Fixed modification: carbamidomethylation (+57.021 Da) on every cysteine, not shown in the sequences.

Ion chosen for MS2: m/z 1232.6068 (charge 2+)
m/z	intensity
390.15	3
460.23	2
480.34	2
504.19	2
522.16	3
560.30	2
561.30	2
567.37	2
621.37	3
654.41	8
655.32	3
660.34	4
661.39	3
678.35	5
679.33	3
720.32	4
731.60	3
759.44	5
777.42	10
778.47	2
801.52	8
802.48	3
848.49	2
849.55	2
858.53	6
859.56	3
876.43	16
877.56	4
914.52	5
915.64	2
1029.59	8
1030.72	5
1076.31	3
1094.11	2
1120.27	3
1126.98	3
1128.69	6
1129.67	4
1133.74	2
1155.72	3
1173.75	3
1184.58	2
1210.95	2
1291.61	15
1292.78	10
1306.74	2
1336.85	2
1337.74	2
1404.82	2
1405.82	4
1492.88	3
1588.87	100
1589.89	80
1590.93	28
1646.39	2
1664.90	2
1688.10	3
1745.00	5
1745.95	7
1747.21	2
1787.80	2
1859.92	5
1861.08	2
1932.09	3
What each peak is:
y4: 480.34
y5: 567.37
y6: 654.41
y6 13C: 655.32
b7: 720.32
b8-H2O: 759.44
b8: 777.42
b8 13C: 778.47
y7: 801.52
y7 13C: 802.48
a9: 848.49
b9-H2O: 858.53
b9: 876.43
b9 13C: 877.56
y8: 914.52
y8 13C: 915.64
y9: 1029.59
y9 13C: 1030.72
y20++: 1076.31
y10: 1128.69
y10 13C: 1129.67
b12-H2O: 1155.72
b12: 1173.75
y11: 1291.61
y11 13C: 1292.78
y12: 1404.82
y14: 1588.87
y14 13C: 1589.89
y16: 1745.00
y17: 1859.92
y17 13C: 1861.08
Plausible peptides: {"VVN[Deamidated]GYADGVPSLYVDLFSSSFAR": "probable, 85%"}
Modified residues: deamidation on N3
Molecular formula: C113H166N26O36
Calculated monoisotopic mass: 2463.1958 Da
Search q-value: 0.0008
Protein: Uncharacterized protein (Tb06.2N9.90, Q585A0)
Order taken from the database: V1-N3, G4-A6, P10-S11, S20-R23

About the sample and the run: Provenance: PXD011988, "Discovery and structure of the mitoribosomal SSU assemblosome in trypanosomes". Species: Trypanosoma brucei brucei TREU927. Affinity-purified small subunit assembly intermediate of the Trypanosoma brucei mitochondrial ribosome was analysed by LC-MS/MS to inventory mitoribosomal proteins and maturation factors. The inventory supported a cryo-EM structure. No comparison groups are designed. Conditions of this sample: strain: TREU927; material: affinity-purified mitoribosomal small subunit assembly intermediate. The proteins underwent trypsin digestion. What were the spectra measured on? LTQ Orbitrap Elite. The fragment scans are low resolution (about ±0.5 m/z).